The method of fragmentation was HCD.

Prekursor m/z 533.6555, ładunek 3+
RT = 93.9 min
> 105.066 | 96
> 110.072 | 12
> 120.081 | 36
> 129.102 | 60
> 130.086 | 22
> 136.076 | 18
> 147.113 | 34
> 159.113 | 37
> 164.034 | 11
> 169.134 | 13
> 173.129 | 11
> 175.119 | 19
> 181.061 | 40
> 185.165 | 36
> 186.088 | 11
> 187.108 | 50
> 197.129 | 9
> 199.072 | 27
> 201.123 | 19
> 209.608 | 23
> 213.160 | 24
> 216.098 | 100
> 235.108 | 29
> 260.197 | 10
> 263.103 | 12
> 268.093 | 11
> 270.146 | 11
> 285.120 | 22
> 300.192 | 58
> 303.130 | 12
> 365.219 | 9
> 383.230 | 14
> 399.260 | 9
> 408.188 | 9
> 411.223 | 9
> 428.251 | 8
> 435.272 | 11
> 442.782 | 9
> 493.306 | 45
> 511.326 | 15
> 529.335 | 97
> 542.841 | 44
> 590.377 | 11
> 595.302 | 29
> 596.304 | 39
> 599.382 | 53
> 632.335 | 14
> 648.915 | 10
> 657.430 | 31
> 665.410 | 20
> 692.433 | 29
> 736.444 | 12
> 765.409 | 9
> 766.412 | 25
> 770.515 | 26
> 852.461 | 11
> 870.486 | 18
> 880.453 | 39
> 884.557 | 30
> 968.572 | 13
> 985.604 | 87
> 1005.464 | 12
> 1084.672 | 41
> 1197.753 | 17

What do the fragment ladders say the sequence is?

The precursor is at m/z 533.6555, its charge is 3+, and its neutral mass is 1597.945 Da.

The y ladder begins at 19.018 (water plus a proton) and is read from the C-terminus:
y1 147.113: +128.095 = K
y2 260.197: +113.084 = L/I
y 529.335: +269.138 = a stretch of undetermined residues
y 657.430: +128.095 = K
y 770.515: +113.085 = L/I
y 884.557: +114.042 = N
y 985.604: +101.047 = T
y 1084.672: +99.068 = V
y 1197.753: +113.081 = L/I
Gap from the last y ion to MH+: 401.20 = a stretch of undetermined residues

b ladder (N-terminus first), start = proton (1.007):
b2 216.098: +215.091 = a gap consistent with N + T, or Q + S
b3 303.130: +87.032 = S

From b 303.130, y 1197.753 and the neutral mass: 99.08 = V

These singly charged ions give only part of the sequence: <215.091>SVLVTNLK<269.138>LK. Leu and Ile weigh the same, so both are written L.

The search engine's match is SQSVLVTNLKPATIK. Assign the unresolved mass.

The gap of 215.091 is SQ, calculated 215.091.
The gap of 269.138 is PAT, calculated 269.138.
The whole peptide comes to 1597.940 Da, against 1597.945 measured.

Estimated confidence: high
Peak assignments:
147.113 y1 +K
260.197 y2 +I
529.335 y5 +PAT
657.430 y6 +K
770.515 y7 +L
884.557 y8 +N
442.782 y8(2+)
985.604 y9 +T
493.306 y9(2+)
1084.672 y10 +V
542.841 y10(2+)
1197.753 y11 +L
599.382 y11(2+)
648.915 y12(2+) +V
692.433 y13(2+) +S
216.098 b2 +SQ
303.130 b3 +S
129.102 y1-H2O
130.086 y1-NH3
511.326 y5-H2O
968.572 y9-NH3
590.377 y11-H2O(2+)
199.072 b2-NH3
285.120 b3-H2O
159.113 int SV-CO
173.129 int VT-CO
185.165 int VL-CO
187.108 int SV
201.123 int VT
213.160 int VL
270.146 int PAT
300.192 int SVL
383.230 int PATI
399.260 int SVLV
428.251 int QSVL